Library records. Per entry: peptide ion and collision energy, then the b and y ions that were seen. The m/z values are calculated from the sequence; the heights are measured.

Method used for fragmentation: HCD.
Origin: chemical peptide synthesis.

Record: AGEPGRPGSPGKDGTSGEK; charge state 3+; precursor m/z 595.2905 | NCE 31
129.066 12 b2
147.113 3 y1
258.108 9 b3
333.172 3 b7(2+)
333.177 3 y3
488.241 9 y10(2+)
578.278 5 y6
693.305 10 y7
715.355 6 y15(2+)
754.858 6 b17(2+)
763.882 100 y16(2+)
809.390 6 b9
819.379 5 b18(2+)
828.403 5 y17(2+)
856.914 14 y18(2+)
878.421 3 y9

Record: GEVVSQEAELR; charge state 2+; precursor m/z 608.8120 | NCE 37
175.119 15 y1
187.071 59 b2
286.140 38 b3
288.203 22 y2
385.208 1 b4
416.712 1 y7(2+)
417.246 5 y3
472.240 1 b5
488.283 18 y4
600.299 2 b6
617.325 17 y5
729.341 2 b7
745.384 16 y6
832.416 100 y7
931.484 44 y8
1030.553 9 y9

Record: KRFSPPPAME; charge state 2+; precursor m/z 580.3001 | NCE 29
148.060 37 y1
279.101 66 y2
285.203 3 b2
308.682 6 b5(2+)
350.138 1 y3
357.208 45 b6(2+)
405.735 31 b7(2+)
441.253 100 b8(2+)
447.191 18 y4
506.773 74 b9(2+)
519.304 16 b4
544.244 20 y5
616.357 8 b5
641.296 17 y6
713.409 22 b6
810.462 2 b7
881.499 71 b8
1012.540 12 b9
1031.498 3 y9

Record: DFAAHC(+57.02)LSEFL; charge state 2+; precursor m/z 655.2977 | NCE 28
132.102 46 y1
263.103 16 b2
279.170 89 y2
334.140 6 b3
408.213 2 y3
451.695 5 b8(2+)
495.245 3 y4
516.216 7 b9(2+)
542.236 16 b5
702.266 20 b6
815.350 41 b7
902.383 22 b8
1031.425 100 b9
1047.493 6 y9
1178.494 23 b10